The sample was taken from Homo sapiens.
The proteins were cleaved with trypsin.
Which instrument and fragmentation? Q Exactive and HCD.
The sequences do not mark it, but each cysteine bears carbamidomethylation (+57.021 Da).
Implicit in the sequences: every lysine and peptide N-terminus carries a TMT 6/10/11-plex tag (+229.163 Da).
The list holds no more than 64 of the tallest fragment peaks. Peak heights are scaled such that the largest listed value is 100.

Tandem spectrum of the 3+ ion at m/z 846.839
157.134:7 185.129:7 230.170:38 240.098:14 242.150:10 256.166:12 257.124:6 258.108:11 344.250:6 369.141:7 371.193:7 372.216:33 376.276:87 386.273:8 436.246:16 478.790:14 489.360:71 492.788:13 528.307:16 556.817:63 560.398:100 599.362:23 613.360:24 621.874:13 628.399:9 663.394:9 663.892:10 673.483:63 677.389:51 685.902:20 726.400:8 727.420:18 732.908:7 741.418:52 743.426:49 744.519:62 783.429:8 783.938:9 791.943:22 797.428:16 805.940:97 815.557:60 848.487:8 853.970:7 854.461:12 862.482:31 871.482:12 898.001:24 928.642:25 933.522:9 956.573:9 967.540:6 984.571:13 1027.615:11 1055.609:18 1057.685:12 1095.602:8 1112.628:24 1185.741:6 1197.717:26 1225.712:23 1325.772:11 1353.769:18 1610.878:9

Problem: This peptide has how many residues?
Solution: 19 residues long.

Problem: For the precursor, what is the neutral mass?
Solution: Evaluating 3 × (m/z − 1.00728) gives 2537.495 Da.

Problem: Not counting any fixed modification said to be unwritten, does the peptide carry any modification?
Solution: No, there is none to report.

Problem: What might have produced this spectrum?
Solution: RLEDQLAGLQQELAALALK
Confidence: very strong, 99%

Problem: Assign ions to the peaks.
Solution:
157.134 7 LA-CO internal
185.129 7 LA internal
230.170 38 cleaved tag
240.098 14 QE-H2O internal
242.150 10 QL internal
256.166 12 LAA internal
257.124 6 QQ internal
258.108 11 QE internal
344.250 6 ?
369.141 7 ?
371.193 7 QEL internal
372.216 33 b4^2
376.276 87 y1
386.273 8 b1
436.246 16 b5^2
478.790 14 ?
489.360 71 y2
492.788 13 b6^2
528.307 16 b7^2
556.817 63 b8^2
560.398 100 y3
599.362 23 ?
613.360 24 b9^2
621.874 13 ?
628.399 9 b3
663.394 9 ?
663.892 10 ?
673.483 63 y4
677.389 51 b10^2
685.902 20 ?
726.400 8 b4-NH3
727.420 18 ?
732.908 7 b11-NH3^2
741.418 52 b11^2
743.426 49 b4
744.519 62 y5
783.429 8 ?
783.938 9 ?
791.943 22 ?
797.428 16 b12-NH3^2
805.940 97 b12^2
815.557 60 y6
848.487 8 ?
853.970 7 b13-NH3^2
854.461 12 b5-NH3
862.482 31 b13^2
871.482 12 b5
898.001 24 b14^2
928.642 25 y7
933.522 9 b15^2
956.573 9 a6
967.540 6 b6-NH3
984.571 13 b6
1027.615 11 a7
1055.609 18 b7
1057.685 12 y8
1095.602 8 b8-NH3
1112.628 24 b8
1185.741 6 y9
1197.717 26 a9
1225.712 23 b9
1325.772 11 a10
1353.769 18 b10
1610.878 9 b12

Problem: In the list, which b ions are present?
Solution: b1, b3, b4, b5, b6, b7, b8, b9, b10, b11, b12, b13, b14 and b15.